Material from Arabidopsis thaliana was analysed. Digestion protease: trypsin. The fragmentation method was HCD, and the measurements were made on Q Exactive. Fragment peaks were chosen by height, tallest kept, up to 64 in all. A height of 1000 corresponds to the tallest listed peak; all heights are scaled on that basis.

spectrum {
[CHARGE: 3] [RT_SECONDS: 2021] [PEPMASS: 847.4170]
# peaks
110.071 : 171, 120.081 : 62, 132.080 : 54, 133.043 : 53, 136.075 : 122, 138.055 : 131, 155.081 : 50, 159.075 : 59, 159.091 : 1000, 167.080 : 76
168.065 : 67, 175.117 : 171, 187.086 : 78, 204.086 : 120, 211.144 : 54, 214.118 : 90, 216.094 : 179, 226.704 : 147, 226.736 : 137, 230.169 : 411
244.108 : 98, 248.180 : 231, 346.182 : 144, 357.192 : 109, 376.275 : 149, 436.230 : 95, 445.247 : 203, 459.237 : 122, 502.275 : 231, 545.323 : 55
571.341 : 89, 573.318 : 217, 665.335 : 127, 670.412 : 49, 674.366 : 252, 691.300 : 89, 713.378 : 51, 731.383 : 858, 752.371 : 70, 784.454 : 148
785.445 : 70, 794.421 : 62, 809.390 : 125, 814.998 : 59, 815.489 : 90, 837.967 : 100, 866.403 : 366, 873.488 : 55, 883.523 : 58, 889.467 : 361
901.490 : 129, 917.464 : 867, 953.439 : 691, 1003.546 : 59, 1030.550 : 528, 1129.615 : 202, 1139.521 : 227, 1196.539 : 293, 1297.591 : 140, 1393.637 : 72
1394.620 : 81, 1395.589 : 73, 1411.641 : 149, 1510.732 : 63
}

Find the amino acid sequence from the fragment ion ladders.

From precursor m/z 847.4170 and charge 3+, the neutral mass comes to 2539.229 Da.

y ions read from the C-terminal end; the starting point is water plus a proton (19.018):
y1 175.117: +156.099 = R
y3 346.182: +171.065 = a gap, perhaps G + N
y? 665.335: +319.153 = a gap, perhaps R + Y
y? 752.371: +87.036 = S
y? 809.390: +57.019 = G
y? 866.403: +57.013 = G
y? 953.439: +87.036 = S
y? 1139.521: +186.082 = W
y? 1196.539: +57.018 = G
y? 1297.591: +101.052 = T
y? 1411.641: +114.050 = N
Step from the last y ion to MH+: 1128.60 = a gap, left open

From the N-terminus, the b series, with one proton (1.007) as its origin:
b? 502.275: +501.268 = a gap, left open
b? 573.318: +71.043 = A
b? 674.366: +101.048 = T
b? 731.383: +57.017 = G
b? 917.464: +186.081 = W
b? 1030.550: +113.086 = L/I
b? 1129.615: +99.065 = V

The steps fix [gap 501.268]ATGWLVNTGWSGGS[gap 319.153][gap 171.065]R, where a mass stands for residues that they leave open. L is written for L/I.

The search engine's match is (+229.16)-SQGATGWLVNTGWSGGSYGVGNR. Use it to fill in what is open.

The gap of 501.268 is (+229.16)-SQG, calculated 501.275.
The gap of 319.153 is YGV, calculated 319.153.
The gap of 171.065 is GN, calculated 171.064.
Whole peptide: calculated 2539.241 Da, measured 2539.229.

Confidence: near certain, 99%
Assignments: 159.091 = imm W, 917.464 = b7, 731.383 = b6, 953.439 = y10, 1030.550 = b8, 230.169 = intact tag, 866.403 = y9, 889.467 = a7, 1196.539 = y12, 674.366 = b5, 502.275 = b3, 1139.521 = y11, 573.318 = b4, 1129.615 = b9, 216.094 = int(NT), 175.117 = y1, 1411.641 = y14, 346.182 = y3, 1297.591 = y13, 665.335 = y6, 809.390 = y8, 136.075 = imm Y, 357.192 = int(GWL), 244.108 = int(GW), 214.118 = int(VN), 1394.620 = y14-NH3, 1393.637 = y14-H2O, 752.371 = y7, 159.075 = int(TG), 545.323 = a4, 713.378 = b6-H2O